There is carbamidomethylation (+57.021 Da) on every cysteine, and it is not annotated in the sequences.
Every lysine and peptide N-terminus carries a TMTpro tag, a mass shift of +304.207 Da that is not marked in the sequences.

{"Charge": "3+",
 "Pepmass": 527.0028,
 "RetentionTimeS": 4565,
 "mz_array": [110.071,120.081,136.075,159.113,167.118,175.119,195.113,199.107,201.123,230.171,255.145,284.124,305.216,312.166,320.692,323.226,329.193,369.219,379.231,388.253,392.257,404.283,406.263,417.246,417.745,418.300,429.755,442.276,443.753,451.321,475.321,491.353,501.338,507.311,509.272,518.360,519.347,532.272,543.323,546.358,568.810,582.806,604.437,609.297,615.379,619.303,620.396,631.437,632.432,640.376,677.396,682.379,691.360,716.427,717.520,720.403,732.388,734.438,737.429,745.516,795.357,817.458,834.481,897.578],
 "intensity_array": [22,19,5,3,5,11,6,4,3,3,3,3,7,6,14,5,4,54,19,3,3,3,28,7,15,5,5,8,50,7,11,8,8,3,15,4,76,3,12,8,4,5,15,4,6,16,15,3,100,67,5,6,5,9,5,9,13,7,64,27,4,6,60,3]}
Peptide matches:
#1 TLLLPPPTLGPR	firm
Monoisotopic mass: 1577.9830 Da
Matched intensity: 66%
Cleavages seen: 10 of 11
Fragment ions:
175.119 y1
329.193 y3
442.276 y4
543.323 y5
640.376 y6
320.692 y6++
737.429 y7
369.219 y7++
834.481 y8
417.745 y8++
406.263 b1
519.347 b2
632.432 b3
745.516 b4
255.145 y2-NH3
312.166 y3-NH3
720.403 y7-NH3
817.458 y8-NH3
501.338 b2-H2O
491.353 a2
604.437 a3
717.520 a4
167.118 int. PP-CO
195.113 int. PP
199.107 int. PT
305.216 whole tag

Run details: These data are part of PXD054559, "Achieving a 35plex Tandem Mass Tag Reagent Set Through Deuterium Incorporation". The sample originates from Homo sapiens. Proteins were proteolysed with trypsin. Which fragmentation method? HCD.